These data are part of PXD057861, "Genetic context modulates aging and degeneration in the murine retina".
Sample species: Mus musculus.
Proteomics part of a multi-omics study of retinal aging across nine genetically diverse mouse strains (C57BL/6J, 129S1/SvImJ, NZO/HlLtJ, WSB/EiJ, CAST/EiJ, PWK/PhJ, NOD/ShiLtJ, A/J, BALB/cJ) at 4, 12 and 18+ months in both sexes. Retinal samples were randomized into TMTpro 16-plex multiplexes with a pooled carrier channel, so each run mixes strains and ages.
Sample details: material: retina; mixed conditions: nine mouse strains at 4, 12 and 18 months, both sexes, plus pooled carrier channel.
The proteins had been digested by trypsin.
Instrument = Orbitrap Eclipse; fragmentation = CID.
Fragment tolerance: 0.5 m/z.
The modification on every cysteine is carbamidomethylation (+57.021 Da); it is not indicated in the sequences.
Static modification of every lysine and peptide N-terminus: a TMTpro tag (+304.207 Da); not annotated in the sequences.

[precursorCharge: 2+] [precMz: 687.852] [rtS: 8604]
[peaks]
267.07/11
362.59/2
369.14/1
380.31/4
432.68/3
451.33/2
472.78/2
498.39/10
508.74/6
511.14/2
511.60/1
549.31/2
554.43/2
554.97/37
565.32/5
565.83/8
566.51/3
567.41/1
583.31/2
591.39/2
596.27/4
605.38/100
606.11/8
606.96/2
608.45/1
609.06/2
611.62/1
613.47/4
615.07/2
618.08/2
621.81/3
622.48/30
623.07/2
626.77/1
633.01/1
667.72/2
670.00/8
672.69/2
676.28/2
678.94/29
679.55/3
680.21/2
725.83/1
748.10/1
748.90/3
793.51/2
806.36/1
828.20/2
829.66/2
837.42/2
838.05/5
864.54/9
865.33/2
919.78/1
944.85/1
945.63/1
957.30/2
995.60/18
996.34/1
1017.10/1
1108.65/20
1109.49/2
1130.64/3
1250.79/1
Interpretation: IEDMAMLTF 99%
Share of listed intensity explained: 24%
Bonds covered: 4 of 8
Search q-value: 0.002
Residues whose order the peaks leave open: I1-M4, T8-F9
Explained peaks: 678.94 is precursor-H2O++ | 1108.65 is b7 | 995.60 is b6 | 267.07 is y2 | 864.54 is b5 | 380.31 is y3 | 793.51 is b4 | 1109.49 is b7 isotope